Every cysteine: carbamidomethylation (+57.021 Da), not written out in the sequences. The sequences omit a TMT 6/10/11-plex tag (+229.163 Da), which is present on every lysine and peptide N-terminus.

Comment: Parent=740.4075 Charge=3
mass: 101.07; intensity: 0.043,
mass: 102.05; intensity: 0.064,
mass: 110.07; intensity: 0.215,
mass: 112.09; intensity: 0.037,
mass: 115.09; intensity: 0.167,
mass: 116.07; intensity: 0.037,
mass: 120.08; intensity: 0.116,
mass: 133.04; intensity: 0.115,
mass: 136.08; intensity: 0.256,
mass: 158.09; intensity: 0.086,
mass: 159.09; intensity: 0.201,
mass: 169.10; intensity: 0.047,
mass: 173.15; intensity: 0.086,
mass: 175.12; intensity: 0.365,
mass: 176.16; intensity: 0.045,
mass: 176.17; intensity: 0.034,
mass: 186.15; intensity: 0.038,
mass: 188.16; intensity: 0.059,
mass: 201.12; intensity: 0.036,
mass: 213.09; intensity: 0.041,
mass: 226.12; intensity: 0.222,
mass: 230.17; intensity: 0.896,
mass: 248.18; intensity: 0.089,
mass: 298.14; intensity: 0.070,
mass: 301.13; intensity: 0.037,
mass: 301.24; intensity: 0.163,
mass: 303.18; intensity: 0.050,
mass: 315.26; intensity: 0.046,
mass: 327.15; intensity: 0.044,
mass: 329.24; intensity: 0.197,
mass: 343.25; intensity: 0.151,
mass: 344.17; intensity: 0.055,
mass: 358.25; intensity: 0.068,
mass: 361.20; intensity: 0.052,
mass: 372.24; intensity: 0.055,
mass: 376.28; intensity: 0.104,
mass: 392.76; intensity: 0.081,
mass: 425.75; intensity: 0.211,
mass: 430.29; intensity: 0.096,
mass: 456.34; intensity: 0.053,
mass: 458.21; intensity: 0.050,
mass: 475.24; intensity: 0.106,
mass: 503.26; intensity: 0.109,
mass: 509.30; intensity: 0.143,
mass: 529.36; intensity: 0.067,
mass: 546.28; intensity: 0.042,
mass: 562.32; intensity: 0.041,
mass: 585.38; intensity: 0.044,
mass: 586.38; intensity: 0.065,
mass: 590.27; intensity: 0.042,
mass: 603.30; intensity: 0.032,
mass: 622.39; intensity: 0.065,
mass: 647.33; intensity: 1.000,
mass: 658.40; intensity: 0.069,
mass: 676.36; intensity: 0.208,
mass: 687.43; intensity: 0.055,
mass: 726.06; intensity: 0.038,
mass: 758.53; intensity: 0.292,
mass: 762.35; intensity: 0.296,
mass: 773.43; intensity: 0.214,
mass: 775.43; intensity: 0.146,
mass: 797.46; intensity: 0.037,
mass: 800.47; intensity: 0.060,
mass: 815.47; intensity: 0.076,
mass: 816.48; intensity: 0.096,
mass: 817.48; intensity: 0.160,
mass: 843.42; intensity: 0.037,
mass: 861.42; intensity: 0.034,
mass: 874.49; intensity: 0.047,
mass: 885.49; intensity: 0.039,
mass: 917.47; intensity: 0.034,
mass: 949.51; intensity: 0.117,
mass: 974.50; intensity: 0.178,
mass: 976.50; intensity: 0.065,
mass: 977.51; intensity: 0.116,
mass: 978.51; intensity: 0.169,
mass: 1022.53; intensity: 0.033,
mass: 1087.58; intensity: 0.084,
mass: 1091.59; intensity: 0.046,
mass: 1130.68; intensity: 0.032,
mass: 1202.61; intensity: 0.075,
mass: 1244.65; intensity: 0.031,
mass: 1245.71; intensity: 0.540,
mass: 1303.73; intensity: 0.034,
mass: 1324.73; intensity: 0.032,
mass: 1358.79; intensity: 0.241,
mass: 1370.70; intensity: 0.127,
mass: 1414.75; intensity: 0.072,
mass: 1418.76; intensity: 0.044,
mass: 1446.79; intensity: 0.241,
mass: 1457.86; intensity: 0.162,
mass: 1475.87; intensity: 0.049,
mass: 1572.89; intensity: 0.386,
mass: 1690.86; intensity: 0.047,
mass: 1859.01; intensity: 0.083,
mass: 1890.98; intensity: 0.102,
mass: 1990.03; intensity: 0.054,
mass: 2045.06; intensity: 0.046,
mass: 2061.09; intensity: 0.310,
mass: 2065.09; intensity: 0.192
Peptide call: VTVEDKDLVN[Deamidated]TANWR - 99%
Mods: deamidation on N10 | Chemical formula: C92[13C]8H161N23[15N]2O31 | Monoisotopic mass: 2218.1999 Da | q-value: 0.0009 | Protein match: Desmocollin-2 (DSC2, Q02487) | Location: 376-390 | Residues whose order the peaks leave open: none
Assigned peaks:
mz,ion
647.33,y5+
230.17,cleaved tag
1245.71,b7+
1572.89,b10+
175.12,y1+
762.35,y6+
1446.79,y10+
1358.79,b8+
773.43,b5+
159.09,imm(W)
329.24,b1+
974.50,y8+
301.24,a1+
1457.86,b9+
475.24,y3+
1890.98,y14+
430.29,b2+
158.09,y1-NH3+
1859.01,b13+
658.40,b4+
529.36,b3+
102.05,imm(E)
344.17,y2-NH3+
361.20,y2+
458.21,y3-NH3+
1690.86,y12+
546.28,y4+
301.13,int(NW)
112.09,imm(R-NH3)
843.42,y7-H2O+
201.12,int(TV)
861.42,y7+
1130.68,b6+

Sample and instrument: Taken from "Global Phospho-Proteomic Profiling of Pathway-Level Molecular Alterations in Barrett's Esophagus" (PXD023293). Organism: Homo sapiens. Recorded for this sample: material: esophageal biopsy; multiplexed: Barrett's esophagus, paired adjacent normal and non-Barrett's control biopsies. Enzyme: trypsin. Instrument of acquisition: Q Exactive HF-X. Multiply charged fragments may be listed at their singly charged m/z, since the data were charge-deconvoluted.